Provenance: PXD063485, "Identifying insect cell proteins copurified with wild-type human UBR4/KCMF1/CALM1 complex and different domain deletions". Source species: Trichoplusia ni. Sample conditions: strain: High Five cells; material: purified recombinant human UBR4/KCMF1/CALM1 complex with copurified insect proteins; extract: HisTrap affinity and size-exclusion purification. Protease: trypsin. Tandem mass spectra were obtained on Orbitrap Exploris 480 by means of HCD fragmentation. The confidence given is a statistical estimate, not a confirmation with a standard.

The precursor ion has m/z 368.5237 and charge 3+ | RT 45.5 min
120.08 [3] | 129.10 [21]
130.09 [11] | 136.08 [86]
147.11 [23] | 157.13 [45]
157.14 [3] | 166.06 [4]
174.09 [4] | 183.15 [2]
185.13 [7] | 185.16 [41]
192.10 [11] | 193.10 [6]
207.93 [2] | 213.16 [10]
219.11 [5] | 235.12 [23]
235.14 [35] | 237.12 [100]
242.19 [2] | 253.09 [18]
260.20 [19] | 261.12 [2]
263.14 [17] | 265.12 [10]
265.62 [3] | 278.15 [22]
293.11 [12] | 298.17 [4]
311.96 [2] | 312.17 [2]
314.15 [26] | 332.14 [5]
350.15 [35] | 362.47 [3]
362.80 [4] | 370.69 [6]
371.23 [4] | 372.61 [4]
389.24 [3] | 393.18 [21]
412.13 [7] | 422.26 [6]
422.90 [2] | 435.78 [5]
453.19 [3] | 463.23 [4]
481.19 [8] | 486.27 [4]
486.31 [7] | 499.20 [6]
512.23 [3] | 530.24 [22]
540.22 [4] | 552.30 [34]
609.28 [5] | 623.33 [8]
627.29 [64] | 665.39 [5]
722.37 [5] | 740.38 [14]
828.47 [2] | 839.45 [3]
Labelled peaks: y1 +K 147.11, y2 +M 278.15, y3 +D 393.18, y4 +H 530.24, y4^2 265.62, y5 +P 627.29, y5^2 314.15, y6 +L 740.38, y6^2 370.69, y7 +V 839.45, b2 +TY 265.12, y1-18 129.10, y1-17 130.09, y4-18 512.23, y5-18 609.28, y6-18 722.37, a2 237.12, int(VL-28) 185.16, int(VL) 213.16, int(PH) 235.12, int(YV-28) 235.14, int(HD) 253.09, int(YV) 263.14, int(PHD) 350.15, int(LPHD) 463.23, int(PHDM) 481.19, Y immonium 136.08
Likeliest peptide: TYVLPHDMK 99%
Chemical formula: C50H78N12O14S; Monoisotopic mass: 1102.5481 Da; Precursor mass error: +1.0 ppm; Explained intensity: 72%; Measured neutral mass: 1102.549 Da